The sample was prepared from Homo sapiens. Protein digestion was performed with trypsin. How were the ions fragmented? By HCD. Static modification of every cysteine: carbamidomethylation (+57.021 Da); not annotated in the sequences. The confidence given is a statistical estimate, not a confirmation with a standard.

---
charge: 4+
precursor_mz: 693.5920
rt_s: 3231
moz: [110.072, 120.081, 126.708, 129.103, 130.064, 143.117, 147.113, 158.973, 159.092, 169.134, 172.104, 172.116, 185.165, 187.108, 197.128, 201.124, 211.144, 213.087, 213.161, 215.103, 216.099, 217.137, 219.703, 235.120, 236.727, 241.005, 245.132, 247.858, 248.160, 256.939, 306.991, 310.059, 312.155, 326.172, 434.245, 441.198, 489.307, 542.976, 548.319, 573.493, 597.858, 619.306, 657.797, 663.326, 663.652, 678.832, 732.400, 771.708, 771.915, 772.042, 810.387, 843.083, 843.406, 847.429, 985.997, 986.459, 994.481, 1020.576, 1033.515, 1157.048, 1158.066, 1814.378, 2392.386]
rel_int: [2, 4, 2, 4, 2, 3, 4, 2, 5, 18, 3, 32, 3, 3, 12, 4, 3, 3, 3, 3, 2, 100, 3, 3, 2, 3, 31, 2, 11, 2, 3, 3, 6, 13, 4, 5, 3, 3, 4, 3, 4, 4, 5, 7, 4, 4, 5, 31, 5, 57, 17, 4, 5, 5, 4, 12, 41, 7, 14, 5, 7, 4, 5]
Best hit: MIVDPVEPHGEMKFQWDLNAWTK - probable, 90%
Mods: none
Calculated monoisotopic mass: 2770.3247 Da
Error: +5.1 ppm
Cleavages seen: 9 of 22
Protein match: Transcription intermediary factor 1-beta (TRIM28, Q13263)
Location: 378-400
Matched peaks: 110.072 [Imm-H] | 120.081 [Imm-F] | 129.103 [y1-H2O] | 147.113 [y1] | 159.092 [Imm-W] | 169.134 [internal-PV-CO] | 185.165 [internal-IV-CO] | 187.108 [internal-VD-CO] | 197.128 [internal-PV] | 213.087 [internal-DP] | 213.161 [internal-IV] | 215.103 [internal-VD] | 217.137 [a2] | 235.120 [internal-PH] | 245.132 [b2] | 248.160 [y2] | 312.155 [internal-VDP] | 326.172 [internal-PVE] | 434.245 [y3] | 441.198 [internal-DPVE] | 663.326 [y16³⁺] | 732.400 [y6] | 771.708 [y19³⁺] | 772.042 [y19³⁺ M+1] | 843.083 [y21³⁺] | 847.429 [y7] | 994.481 [y16²⁺] | 1033.515 [y8] | 1157.048 [y19²⁺]